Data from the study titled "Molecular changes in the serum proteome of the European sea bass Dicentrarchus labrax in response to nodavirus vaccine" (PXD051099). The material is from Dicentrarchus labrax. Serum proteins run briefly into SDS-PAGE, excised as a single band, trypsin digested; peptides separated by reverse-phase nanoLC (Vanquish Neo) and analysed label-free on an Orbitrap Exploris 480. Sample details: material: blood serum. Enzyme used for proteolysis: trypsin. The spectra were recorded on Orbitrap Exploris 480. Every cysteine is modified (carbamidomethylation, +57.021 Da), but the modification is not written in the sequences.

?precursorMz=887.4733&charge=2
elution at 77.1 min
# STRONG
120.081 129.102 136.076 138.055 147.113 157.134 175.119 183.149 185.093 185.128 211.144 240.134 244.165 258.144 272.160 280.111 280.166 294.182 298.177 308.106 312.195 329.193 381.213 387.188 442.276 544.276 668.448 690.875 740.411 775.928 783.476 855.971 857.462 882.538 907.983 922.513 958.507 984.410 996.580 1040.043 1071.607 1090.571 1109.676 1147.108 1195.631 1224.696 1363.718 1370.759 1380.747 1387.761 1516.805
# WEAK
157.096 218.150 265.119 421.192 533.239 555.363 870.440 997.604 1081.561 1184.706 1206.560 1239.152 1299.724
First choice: EKEYDLNVDILLPGR (high)
Formula: C79H128N20O26 | Monoisotopic mass: 1772.9309 Da | Precursor mass error: +0.7 ppm | Cleavages seen: 12 of 14 | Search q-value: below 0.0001 | Source protein: Complement component c3-1 (C3, F8R8R0) | Location: 1276-1290 | Precursor neutral mass: 1772.932 Da | Order not fixed by the main ion series: E1-K2, P13-G14
Peak assignments: imm Y at 136.076, y1 at 175.119, b2-H2O at 240.134, b2 at 258.144, y3 at 329.193, b3 at 387.188, y4 at 442.276, y5 at 555.363, y6 at 668.448, y7 at 783.476, y8 at 882.538, y9 at 996.580, y10 at 1109.676, y11 at 1224.696, y12 at 1387.761, y13 at 1516.805